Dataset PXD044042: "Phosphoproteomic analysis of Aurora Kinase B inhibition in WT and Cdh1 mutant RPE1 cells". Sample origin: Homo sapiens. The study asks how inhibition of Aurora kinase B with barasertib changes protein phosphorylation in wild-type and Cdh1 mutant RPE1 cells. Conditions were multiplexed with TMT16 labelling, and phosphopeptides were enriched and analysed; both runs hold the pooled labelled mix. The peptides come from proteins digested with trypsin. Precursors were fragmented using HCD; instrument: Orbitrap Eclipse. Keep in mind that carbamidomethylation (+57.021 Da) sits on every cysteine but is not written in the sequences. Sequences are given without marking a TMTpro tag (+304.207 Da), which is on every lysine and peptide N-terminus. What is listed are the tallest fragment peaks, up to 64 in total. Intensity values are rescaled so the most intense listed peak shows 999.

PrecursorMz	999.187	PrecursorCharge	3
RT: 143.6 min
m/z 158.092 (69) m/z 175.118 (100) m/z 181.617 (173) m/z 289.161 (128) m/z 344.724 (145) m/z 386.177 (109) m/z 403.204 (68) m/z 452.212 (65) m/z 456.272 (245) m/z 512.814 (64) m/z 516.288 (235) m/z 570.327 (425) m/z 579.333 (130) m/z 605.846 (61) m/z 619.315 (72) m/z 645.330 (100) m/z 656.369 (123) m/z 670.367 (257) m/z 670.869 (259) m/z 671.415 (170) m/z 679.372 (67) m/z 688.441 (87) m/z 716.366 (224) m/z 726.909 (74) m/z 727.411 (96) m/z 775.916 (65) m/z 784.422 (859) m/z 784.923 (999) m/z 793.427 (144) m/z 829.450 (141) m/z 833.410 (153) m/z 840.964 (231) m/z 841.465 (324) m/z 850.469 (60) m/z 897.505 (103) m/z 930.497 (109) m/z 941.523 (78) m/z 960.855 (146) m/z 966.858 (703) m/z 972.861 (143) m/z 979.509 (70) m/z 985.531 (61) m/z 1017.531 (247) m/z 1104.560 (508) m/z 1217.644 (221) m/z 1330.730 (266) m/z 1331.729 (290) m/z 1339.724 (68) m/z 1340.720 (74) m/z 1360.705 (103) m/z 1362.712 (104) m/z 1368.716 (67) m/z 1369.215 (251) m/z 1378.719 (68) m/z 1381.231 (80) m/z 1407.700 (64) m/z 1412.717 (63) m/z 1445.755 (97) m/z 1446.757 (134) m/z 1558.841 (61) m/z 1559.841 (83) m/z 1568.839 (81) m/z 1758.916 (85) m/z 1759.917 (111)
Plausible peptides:
#1 GGLRPGS(ph)LDAEIDLLSSTLAELNGGR [near certain, 99%]
Mods: phosphorylation on S7
Elemental formula: C118[13C]7H213N34[15N]2O46P
Calculated mass: 2994.5348 Da
Intensity explained: 74%
Cleavages seen: 16 of 25
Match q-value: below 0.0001
Source protein: Thyroid receptor-interacting protein 6 (TRIP6, Q15654)
Location: 86-111
Taxon: Homo sapiens
Precursor neutral mass: 2994.539 Da
Order taken from the database: G1-R4, P5-D9, A10-E11
What each peak is:
- 158.092: y1-NH3
- 175.118: y1
- 289.161: y3
- 344.724: b4²⁺
- 386.177: y4-NH3
- 403.204: y4
- 456.272: b7-H3PO4²⁺
- 512.814: b8-H3PO4²⁺
- 516.288: y5
- 570.327: b9-H3PO4²⁺
- 605.846: b10-H3PO4²⁺
- 619.315: b9²⁺
- 645.330: y6
- 670.367: b11-H3PO4²⁺
- 670.869: b11-H3PO4²⁺ isotope
- 671.415: b4-NH3
- 688.441: b4
- 716.366: y7
- 726.909: b12-H3PO4²⁺
- 727.411: b12-H3PO4²⁺ isotope
- 784.422: b13-H3PO4²⁺
- 784.923: b13-H3PO4²⁺ isotope
- 829.450: y8
- 833.410: b13²⁺
- 840.964: b14-H3PO4²⁺
- 841.465: b14-H3PO4²⁺ isotope
- 897.505: b15-H3PO4²⁺
- 930.497: y9
- 1017.531: y10
- 1104.560: y11
- 1217.644: y12
- 1330.730: y13
- 1331.729: y13 isotope
- 1339.724: b11-H3PO4
- 1340.720: b11-H3PO4 isotope
- 1445.755: y14
- 1446.757: y14 isotope
- 1558.841: y15
- 1559.841: y15 isotope
- 1758.916: y17
- 1759.917: y17 isotope